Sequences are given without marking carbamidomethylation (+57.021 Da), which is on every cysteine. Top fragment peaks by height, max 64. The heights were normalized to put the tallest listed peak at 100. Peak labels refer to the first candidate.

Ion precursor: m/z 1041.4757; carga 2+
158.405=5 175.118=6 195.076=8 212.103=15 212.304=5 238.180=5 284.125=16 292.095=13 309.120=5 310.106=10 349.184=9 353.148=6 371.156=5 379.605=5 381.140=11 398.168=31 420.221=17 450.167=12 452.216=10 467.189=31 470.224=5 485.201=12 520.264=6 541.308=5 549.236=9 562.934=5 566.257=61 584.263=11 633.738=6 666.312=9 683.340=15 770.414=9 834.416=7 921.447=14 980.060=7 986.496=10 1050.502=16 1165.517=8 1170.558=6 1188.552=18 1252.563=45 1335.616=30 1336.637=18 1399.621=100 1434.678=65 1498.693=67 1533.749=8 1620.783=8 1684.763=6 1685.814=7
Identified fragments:
175.118,y1
195.076,b2-NH3
212.103,b2
284.125,PDA internal
309.120,b3-H2O
310.106,b3-NH3
349.184,y3
371.156,PDAS internal
381.140,b4-NH3
398.168,b4
420.221,y4
467.189,b5-H2O
470.224,PDASV internal
485.201,b5
566.257,b6-H2O
584.263,b6
666.312,b7-NH3
683.340,b7
770.414,y8-CH4SO
834.416,y8
921.447,y9
986.496,y10-CH4SO
1050.502,y10
1165.517,y11
1188.552,y12-CH4SO
1252.563,y12
1335.616,y13-CH4SO
1399.621,y13
1498.693,y14
1533.749,y15-CH4SO
1620.783,y16-CH4SO
Match: NPDASVVFSDESPM(+15.99)AVASSR
Probability: 99%
Alternatives: n/a
Mods: oxidation on M14 | Molecular formula: C86H136N24O34S | Share of listed intensity explained: 75% | Cleavages seen: 13 of 19 | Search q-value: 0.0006 | Protein's organism: Enterobacter cloacae | Neutral mass: 2080.937 Da | Order not fixed by the main ion series: N1-P2, D3-A4, P13-V16

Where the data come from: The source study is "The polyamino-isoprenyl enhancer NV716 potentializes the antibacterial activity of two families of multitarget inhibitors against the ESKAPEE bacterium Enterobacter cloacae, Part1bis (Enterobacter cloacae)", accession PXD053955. Sample source (organism): Enterobacter cloacae. Sample details: strain: ATCC 23355; material: cell lysate; extract: streptavidin enrichment of click-labelled proteins. The digestion used trypsin. Tandem mass spectra were obtained on Q Exactive Plus. Fragment m/z values are singly charged equivalents where a charge could be assigned, and as recorded otherwise.